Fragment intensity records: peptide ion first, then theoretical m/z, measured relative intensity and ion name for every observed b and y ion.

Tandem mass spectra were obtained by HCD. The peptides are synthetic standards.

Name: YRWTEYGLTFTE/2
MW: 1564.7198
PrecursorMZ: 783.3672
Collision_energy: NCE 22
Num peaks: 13
148.0604 24 y1
249.1081 100 y2
396.1765 39 y3
497.2242 30 y4
585.7825 28 b9(2+)
659.3168 17 b10(2+)
709.8406 77 b11(2+)
736.3413 44 b5
830.3931 17 y7
899.4046 19 b6
1069.5101 88 b8
1170.5579 79 b9
1317.6262 92 b10

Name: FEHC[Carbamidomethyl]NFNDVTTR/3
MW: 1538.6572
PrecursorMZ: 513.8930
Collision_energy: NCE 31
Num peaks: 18
175.1190 13 y1
189.1108 2 y3(2+)
238.6450 2 y4(2+)
276.1666 13 y2
344.6290 2 b5(2+)
377.2143 100 y3
414.1772 8 b3
418.1632 2 b6(2+)
475.1847 3 b7(2+)
476.2827 37 y4
532.6982 8 b8(2+)
574.2078 4 b4
591.3097 45 y5
688.2508 11 b5
705.3526 23 y6
835.3192 7 b6
949.3621 4 b7
1064.3890 8 b8

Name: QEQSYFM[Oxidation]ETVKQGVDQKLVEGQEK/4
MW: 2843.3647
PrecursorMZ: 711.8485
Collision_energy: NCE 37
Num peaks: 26
147.1128 44 y1
258.1085 38 b2
276.1554 27 y2
386.1670 9 b3
461.2354 63 y4
465.7664 7 y8(2+)
529.7957 6 y9(2+)
587.3091 13 y10(2+)
590.2780 79 y5
665.3541 15 y12(2+)
688.0210 8 y18(3+)
689.3464 96 y6
729.3834 16 y13(2+)
793.4308 20 y14(2+)
795.3861 9 b20(3+)
802.4305 100 y7
814.3933 35 b21(3+)
842.9650 9 y15(2+)
893.4889 16 y16(2+)
930.5255 21 y8
958.0102 9 y17(2+)
1031.5278 8 y18(2+)
1058.5841 11 y9
1105.0621 7 y19(2+)
1173.6110 19 y10
1329.7009 16 y12

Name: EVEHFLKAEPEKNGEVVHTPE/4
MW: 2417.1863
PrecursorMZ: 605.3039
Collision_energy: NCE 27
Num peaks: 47
148.0604 7 y1
229.1183 5 b2
245.1132 100 y2
341.1819 1 y6(2+)
346.1609 11 y3
358.1609 1 b3
442.2372 1 b7(2+)
445.8895 4 y12(3+)
477.7558 3 b8(2+)
479.9173 1 b12(3+)
483.2198 2 y4
491.2354 1 y9(2+)
495.2198 2 b4
517.9316 1 b13(3+)
536.9387 1 b14(3+)
542.2771 8 b9(2+)
555.2811 4 y15(3+)
555.2829 4 y10(2+)
579.9529 2 b15(3+)
582.2882 4 y5
592.9757 2 y16(3+)
612.9757 1 b16(3+)
641.9985 3 y17(3+)
655.3248 2 b11(2+)
668.3306 21 y12(2+)
681.3566 3 y6
687.6848 4 y18(3+)
691.6848 11 b18(3+)
719.3723 27 b12(2+)
725.3674 23 b19(3+)
730.6990 9 y19(3+)
732.8519 2 y13(2+)
755.3723 4 b6
763.7219 2 y20(3+)
768.3704 4 y14(2+)
776.3937 1 b13(2+)
810.3992 1 y7
832.4179 1 y15(2+)
867.4207 2 y8
869.4258 1 b15(2+)
883.4672 1 b7
918.9600 1 b16(2+)
954.5043 1 b8
962.4942 1 y17(2+)
968.4942 3 b17(2+)
981.4636 1 y9
1083.5470 1 b9

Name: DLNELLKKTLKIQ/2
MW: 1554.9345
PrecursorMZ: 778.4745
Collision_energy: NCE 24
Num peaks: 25
147.0764 8 y1
229.1183 2 b2
260.1605 15 y2
343.1612 2 b3
388.2554 8 y3
472.2038 8 b4
501.3395 3 y4
542.8763 3 y9(2+)
585.2878 8 b5
602.3872 6 y5
607.3976 2 y10(2+)
648.8979 29 b11(2+)
664.4190 8 y11(2+)
698.3719 5 b6
705.4399 100 b12(2+)
720.9611 16 y12(2+)
730.4822 9 y6
858.5771 8 y7
954.5618 4 b8
971.6612 4 y8
1055.6095 2 b9
1084.7452 2 y9
1168.6936 3 b10
1213.7878 1 y10
1296.7886 2 b11